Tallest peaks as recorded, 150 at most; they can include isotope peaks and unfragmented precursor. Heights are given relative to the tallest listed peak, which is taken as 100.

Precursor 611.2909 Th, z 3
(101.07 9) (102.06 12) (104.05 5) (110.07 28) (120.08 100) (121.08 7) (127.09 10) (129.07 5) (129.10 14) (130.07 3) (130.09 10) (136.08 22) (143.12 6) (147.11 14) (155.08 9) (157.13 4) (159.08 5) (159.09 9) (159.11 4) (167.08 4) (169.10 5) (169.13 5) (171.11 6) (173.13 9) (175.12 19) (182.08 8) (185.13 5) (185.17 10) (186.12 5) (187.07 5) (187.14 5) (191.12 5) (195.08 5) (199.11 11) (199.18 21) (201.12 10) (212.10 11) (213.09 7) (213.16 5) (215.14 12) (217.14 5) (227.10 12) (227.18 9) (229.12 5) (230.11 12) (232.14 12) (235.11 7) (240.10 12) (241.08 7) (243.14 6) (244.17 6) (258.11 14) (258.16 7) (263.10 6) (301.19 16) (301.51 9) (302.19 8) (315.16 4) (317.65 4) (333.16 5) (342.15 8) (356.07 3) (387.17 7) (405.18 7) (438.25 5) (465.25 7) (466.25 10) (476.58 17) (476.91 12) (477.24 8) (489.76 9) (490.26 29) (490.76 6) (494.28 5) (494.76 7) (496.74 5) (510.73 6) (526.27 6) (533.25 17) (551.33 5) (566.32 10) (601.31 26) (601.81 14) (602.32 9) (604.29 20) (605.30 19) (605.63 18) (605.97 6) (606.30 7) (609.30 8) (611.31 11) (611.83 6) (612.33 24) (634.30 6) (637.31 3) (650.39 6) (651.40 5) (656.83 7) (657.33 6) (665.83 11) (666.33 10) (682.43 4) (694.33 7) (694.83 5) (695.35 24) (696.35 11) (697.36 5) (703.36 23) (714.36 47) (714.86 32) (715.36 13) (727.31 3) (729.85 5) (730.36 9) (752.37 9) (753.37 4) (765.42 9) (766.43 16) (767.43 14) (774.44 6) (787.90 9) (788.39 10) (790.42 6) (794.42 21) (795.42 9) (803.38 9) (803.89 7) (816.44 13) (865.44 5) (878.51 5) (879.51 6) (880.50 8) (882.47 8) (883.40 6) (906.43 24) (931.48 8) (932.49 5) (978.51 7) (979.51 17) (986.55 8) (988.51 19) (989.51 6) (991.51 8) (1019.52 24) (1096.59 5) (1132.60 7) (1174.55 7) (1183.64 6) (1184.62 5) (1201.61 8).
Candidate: QEFPEGGVGHVEMLFR
How sure: 90%
Mass error: -11.7 ppm
Explained intensity: 39%
Cleavages seen: 10 of 15
Protein match: WD repeat domain phosphoinositide-interacting protein 3 (WDR45B, Q5ZL16)
Neutral mass: 1830.851 Da
Order not fixed by the main ion series: Q1-E2, G6-V8, M13-F15
Fragment assignments: 120.08 -> imm. F, 714.36 -> y13++, 714.86 -> y13++ 13C, 110.07 -> imm. H, 601.31 -> y11++, 695.35 -> y5, 794.42 -> y6, 988.51 -> y8, 175.12 -> y1, 476.58 -> y13+++, 258.11 -> b2, 601.81 -> y11++ 13C, 715.36 -> y13++ 13C2, 240.10 -> b2-H2O, 476.91 -> y13+++ 13C, 102.06 -> imm. E, 230.11 -> a2, 665.83 -> y12++, 666.33 -> y12++ 13C, 466.25 -> y7++, 788.39 -> y14++ 13C, 566.32 -> y4, 101.07 -> a1, 787.90 -> y14++, 795.42 -> y6 13C, 931.48 -> y7, 477.24 -> y13+++ 13C2, 1201.61 -> y11, 121.08 -> imm. F 13C, 387.17 -> b3-H2O, 656.83 -> y12-H2O++, 494.76 -> y8++, 405.18 -> b3, 241.08 -> b2-NH3, 510.73 -> b10-H2O++, 989.51 -> y8 13C, 657.33 -> y12-H2O++ 13C, 883.40 -> b9-H2O, 932.49 -> y7 13C, 104.05 -> imm. M, 727.31 -> b7-H2O

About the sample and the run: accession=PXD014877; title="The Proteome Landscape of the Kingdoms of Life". Automated in-StageTip (PreOmics iST) lysis, reduction and alkylation at 95 °C, trypsin/LysC digestion; eukaryotic peptides fractionated into 8 high-pH reversed-phase fractions; nanoLC on uPAC micropillar columns, label-free DDA on Q Exactive HF-X. For digestion, trypsin was used. Fragmentation used: HCD.